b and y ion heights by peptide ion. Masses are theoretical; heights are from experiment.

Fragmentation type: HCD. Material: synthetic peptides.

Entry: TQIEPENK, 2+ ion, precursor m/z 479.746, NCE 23
147.11  9 y1; 230.11  88 b2; 261.16  6 y2; 343.20  15 b3; 429.22  3 y7++;
472.24  9 b4; 487.25  29 y4; 616.29  29 y5; 729.38  100 y6

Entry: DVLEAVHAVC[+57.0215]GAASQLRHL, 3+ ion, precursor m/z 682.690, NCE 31
132.10  60 y1; 215.10  71 b2; 269.16  23 y2; 328.19  24 b3; 377.22  15 y6++;
528.27  15 b5; 556.79  14 y10++; 576.28  19 b11++; 606.32  14 y11++; 641.84  21 y12++;
666.40  13 y5; 710.37  56 y13++; 753.44  33 y6; 759.90  29 y14++; 795.42  59 y15++;
824.47  32 y7; 835.43  19 b8; 859.94  68 y16++; 916.48  100 y17++; 952.53  12 y9;
1112.56  17 y10

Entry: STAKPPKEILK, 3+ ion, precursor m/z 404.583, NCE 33
147.11  55 y1; 189.09  18 b2; 243.14  4 b5++; 260.20  17 y2; 364.24  8 y6++;
373.28  8 y3; 412.77  77 y7++; 420.23  2 b8++; 476.81  10 y8++; 485.27  4 b5;
502.32  15 y4; 512.33  6 y9++; 562.86  3 y10++; 630.42  8 y5; 727.47  40 y6;
824.52  100 y7; 839.46  2 b8; 952.62  2 y8

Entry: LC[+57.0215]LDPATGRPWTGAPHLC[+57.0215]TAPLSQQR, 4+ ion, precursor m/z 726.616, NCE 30
175.12  2 y1; 274.12  49 b2; 364.71  1 y6++; 387.21  5 b3; 502.23  7 b4;
518.27  2 y4; 615.31  10 b17+++; 655.84  2 y11++; 704.36  10 y12++; 711.70  2 y19+++;
728.40  23 y6; 745.38  3 y20+++; 769.06  4 y21+++; 796.06  5 b22+++; 799.44  8 y7;
801.41  100 y22+++; 839.75  30 y23+++; 865.93  3 b16++; 877.45  37 y24+++; 900.49  11 y8;
930.79  10 y25+++; 960.48  2 y17++; 1060.52  17 y9; 1067.04  1 y19++; 1117.57  1 y20++;
1173.60  8 y10; 1201.61  3 y22++; 1310.66  1 y11

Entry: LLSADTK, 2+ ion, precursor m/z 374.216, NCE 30
147.11  16 y1; 227.18  13 b2; 248.16  67 y2; 363.19  15 y3; 434.22  8 y4;
521.26  100 y5; 634.34  36 y6

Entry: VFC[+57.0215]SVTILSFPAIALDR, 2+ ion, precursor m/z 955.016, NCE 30
175.12  18 y1; 247.14  13 b2; 290.15  2 y2; 407.17  17 b3; 474.27  13 y4;
494.21  7 b4; 587.35  4 y5; 593.28  5 b5; 694.32  5 b6; 755.44  56 y7;
807.41  3 b7; 902.51  46 y8; 989.54  95 y9; 1102.63  100 y10; 1215.71  37 y11;
1316.76  77 y12; 1415.83  11 y13; 1502.86  14 y14

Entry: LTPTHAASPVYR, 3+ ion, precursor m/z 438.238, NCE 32
175.12  15 y1; 215.14  33 b2; 267.66  16 y4++; 311.17  2 y5++; 338.18  12 y2;
437.25  10 y3; 450.74  94 y8++; 501.26  20 y9++; 534.30  37 y4; 549.79  29 y10++;
550.30  15 b5; 600.31  9 y11++; 621.34  37 y5; 692.37  76 y6; 763.41  100 y7;
900.47  20 y8; 1001.52  10 y9

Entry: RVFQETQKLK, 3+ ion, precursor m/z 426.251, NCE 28
147.11  39 y1; 256.18  52 b2; 260.20  15 y2; 266.16  16 b4++; 309.20  27 y5++;
330.68  6 b5++; 381.20  6 b6++; 388.29  24 y3; 403.25  100 b3; 516.35  32 y4;
531.30  84 b4; 565.82  25 b9++; 617.40  66 y5; 660.35  48 b5; 746.44  34 y6;
761.39  11 b6; 889.45  21 b7; 1017.55  5 b8

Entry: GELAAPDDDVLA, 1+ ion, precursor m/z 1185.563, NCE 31
187.07  16 b2; 300.16  63 b3; 371.19  46 b4; 442.23  30 b5; 744.34  100 y7;
769.34  6 b8; 815.38  21 y8; 884.36  10 b9; 983.43  13 b10

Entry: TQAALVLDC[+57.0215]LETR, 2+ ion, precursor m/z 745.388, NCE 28
175.12  5 y1; 230.11  62 b2; 276.17  7 y2; 301.15  47 b3; 372.19  36 b4;
405.21  7 y3; 485.27  23 b5; 503.26  2 y8++; 518.29  13 y4; 584.34  16 b6;
595.32  59 y10++; 630.83  41 y11++; 678.32  22 y5; 697.42  5 b7; 793.35  47 y6;
812.45  2 b8; 906.43  100 y7; 1005.50  86 y8; 1085.57  2 b10; 1118.59  51 y9;
1189.62  100 y10; 1260.66  56 y11

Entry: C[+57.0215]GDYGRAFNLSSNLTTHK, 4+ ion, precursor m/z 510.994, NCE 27
147.11  6 y1; 218.06  7 b2; 243.64  2 y4++; 284.17  12 y2; 300.18  8 y5++;
333.09  14 b3; 357.20  8 y6++; 385.22  16 y3; 390.66  2 b7++; 400.72  13 y7++;
444.23  11 y8++; 464.19  10 b8++; 486.27  68 y4; 500.77  3 y9++; 515.94  5 y14+++;
521.21  100 b9++; 557.80  2 y10++; 570.30  7 y15+++; 577.76  36 b10++; 599.35  29 y5;
608.64  12 y16+++; 621.27  14 b11++; 627.65  8 y17+++; 631.33  2 y11++; 713.39  23 y6;
721.81  6 b13++; 800.43  38 y7; 887.46  17 y8; 927.38  8 b8; 1041.42  13 b9;
1154.50  3 b10